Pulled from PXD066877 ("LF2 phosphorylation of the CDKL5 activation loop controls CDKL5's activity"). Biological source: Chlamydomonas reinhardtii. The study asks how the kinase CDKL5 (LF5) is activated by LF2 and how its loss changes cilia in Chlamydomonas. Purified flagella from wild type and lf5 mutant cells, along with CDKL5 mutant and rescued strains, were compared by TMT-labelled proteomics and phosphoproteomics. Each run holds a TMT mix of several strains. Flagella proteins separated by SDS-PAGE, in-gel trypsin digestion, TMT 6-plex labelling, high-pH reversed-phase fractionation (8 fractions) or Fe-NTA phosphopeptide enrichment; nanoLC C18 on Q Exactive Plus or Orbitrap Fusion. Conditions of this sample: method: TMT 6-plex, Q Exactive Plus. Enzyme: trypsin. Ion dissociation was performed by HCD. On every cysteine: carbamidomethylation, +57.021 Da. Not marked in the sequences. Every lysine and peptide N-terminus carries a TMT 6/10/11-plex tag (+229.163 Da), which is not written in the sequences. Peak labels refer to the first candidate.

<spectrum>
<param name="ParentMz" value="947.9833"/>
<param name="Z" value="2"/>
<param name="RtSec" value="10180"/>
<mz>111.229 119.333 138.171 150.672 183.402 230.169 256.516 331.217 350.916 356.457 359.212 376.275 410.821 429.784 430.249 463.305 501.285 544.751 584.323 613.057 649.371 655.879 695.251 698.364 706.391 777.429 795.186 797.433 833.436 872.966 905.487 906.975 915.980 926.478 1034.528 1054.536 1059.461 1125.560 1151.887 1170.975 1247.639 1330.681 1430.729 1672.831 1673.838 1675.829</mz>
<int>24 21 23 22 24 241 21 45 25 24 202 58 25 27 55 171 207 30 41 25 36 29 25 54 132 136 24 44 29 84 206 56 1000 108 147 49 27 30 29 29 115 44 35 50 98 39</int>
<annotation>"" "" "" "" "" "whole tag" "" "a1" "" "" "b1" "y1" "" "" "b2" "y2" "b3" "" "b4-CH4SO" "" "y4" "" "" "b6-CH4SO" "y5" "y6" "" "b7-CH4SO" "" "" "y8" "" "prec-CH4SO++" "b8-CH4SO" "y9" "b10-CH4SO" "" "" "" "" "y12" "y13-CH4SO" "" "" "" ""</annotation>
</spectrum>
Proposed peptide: EAAM(+15.99)GGVEGAAGGESK
Confidence: 99%
Close rivals: none close
Modifications: oxidation on M4; Formula: C72[13C]8H133N19[15N]2O29S; Calculated mass: 1893.9508 Da; Explained intensity: 78%; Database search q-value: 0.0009; Protein match: Cilia- and flagella-associated protein 43 (CHLRE_16g691440v5, A0A2K3CWA0); Organism: Chlamydomonas reinhardtii